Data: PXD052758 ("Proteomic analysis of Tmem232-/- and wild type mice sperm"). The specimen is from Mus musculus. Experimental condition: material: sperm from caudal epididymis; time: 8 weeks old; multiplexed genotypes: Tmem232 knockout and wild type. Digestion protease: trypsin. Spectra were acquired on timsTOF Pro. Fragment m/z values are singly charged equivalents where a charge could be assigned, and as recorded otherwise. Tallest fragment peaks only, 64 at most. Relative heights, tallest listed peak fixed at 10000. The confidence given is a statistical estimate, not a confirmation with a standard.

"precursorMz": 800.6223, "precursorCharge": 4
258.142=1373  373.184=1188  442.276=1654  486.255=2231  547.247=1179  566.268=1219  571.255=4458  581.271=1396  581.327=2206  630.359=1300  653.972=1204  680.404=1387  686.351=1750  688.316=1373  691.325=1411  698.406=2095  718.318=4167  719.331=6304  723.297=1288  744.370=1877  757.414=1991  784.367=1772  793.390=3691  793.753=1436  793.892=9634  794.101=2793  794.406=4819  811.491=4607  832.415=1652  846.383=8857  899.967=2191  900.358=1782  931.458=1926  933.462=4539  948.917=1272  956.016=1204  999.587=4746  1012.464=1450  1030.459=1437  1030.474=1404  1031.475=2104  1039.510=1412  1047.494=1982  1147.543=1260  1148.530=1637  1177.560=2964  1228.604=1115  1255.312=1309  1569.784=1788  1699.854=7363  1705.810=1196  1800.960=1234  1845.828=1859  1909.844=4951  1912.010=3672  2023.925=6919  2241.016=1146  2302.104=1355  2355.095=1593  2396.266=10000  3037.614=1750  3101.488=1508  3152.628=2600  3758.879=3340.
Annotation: no assignments
Candidate sequences: unknown
Measured neutral mass: 3198.460 Da